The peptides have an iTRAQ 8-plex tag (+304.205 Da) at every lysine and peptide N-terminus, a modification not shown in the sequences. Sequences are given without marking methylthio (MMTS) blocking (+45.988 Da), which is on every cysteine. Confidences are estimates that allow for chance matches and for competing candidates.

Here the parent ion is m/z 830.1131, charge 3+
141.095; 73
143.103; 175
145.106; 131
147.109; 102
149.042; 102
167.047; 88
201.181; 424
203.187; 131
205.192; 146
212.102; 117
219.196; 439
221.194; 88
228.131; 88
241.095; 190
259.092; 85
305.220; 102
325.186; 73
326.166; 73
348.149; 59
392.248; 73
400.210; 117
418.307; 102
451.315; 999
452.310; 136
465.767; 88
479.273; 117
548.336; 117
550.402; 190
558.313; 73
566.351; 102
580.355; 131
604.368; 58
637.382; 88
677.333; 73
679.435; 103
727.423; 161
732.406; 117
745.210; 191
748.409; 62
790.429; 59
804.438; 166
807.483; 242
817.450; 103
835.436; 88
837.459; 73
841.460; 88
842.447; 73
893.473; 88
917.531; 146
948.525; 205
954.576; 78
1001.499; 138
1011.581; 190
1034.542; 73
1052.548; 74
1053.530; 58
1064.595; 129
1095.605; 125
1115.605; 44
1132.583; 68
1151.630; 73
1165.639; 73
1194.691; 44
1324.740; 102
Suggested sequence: SSPATSLFVELDEEEVK, firm, 98%
Modified residues: only the fixed ones
Molecular formula: C96[13C]14H178N24[15N]2O38
Error: -1.2 ppm
Backbone bonds with an ion: 10 of 16
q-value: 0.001
Taxon: Homo sapiens
Order not fixed by the main ion series: P3-T5, V9-E10, D12-E14, E15-V16
Peaks accounted for: {"y1": 451.315, "y3": 679.435, "y6": 1052.548, "y7": 1165.639, "b1": 392.248, "b2": 479.273, "b5": 748.409, "b6": 835.436, "b7": 948.525, "b8": 1095.605, "y6-H2O": 1034.542, "b3-H2O": 558.313, "b6-H2O": 817.450, "a3": 548.336}

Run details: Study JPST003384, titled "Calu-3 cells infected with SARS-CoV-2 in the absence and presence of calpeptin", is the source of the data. Organism: Homo sapiens. Conditions of this sample: strain: Calu-3; material: cells. The peptides result from digestion with trypsin. Which instrument? TripleTOF 5600.